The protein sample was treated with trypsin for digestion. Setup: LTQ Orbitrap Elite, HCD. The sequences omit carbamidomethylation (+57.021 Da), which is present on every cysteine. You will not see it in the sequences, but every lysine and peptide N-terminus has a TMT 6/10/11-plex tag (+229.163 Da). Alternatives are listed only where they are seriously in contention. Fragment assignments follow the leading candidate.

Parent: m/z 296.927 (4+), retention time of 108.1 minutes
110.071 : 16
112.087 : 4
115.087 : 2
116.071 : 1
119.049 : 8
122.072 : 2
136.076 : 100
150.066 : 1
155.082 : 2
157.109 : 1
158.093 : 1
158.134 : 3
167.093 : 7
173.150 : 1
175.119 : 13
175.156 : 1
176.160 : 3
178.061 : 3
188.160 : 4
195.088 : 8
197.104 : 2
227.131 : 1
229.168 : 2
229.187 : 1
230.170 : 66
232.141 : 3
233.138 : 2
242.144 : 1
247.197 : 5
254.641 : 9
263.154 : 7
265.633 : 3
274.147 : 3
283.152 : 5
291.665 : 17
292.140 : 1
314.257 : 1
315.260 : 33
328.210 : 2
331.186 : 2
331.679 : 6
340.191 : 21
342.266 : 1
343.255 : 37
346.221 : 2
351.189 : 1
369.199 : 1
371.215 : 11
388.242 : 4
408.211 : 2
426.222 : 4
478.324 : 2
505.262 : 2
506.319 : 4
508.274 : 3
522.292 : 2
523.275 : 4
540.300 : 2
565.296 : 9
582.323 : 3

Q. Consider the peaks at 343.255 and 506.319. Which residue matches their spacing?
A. Difference 163.064, in line with tyrosine (Y) (residue mass 163.063).

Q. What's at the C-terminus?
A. R = arginine.

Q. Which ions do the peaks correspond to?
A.
175.12: y1
388.24: y3
263.15: y4^2
582.32: y5
291.67: y5^2
340.19: y6^2
227.13: y6^3
343.26: b1
506.32: b2
157.11: y1-H2O
158.09: y1-NH3
371.22: y3-NH3
508.27: y4-NH3
254.64: y4-NH3^2
565.30: y5-NH3
283.15: y5-NH3^2
331.68: y6-NH3^2
315.26: a1
478.32: a2
155.08: internal PG
167.09: internal GH-CO
195.09: internal GH
292.14: internal PGH
351.19: internal HGR
408.21: internal GHGR
505.26: internal PGHGR
110.07: immonium H
112.09: immonium R-NH3
136.08: immonium Y
230.17: tag ion

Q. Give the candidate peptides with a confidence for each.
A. IYPGHGRR 0.99

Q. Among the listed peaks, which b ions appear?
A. b1 and b2.

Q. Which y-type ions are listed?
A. y1, y3, y4, y5 and y6.

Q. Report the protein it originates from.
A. Large ribosomal subunit protein eL24 (Rpl24, Q8BP67), residues 13 to 20.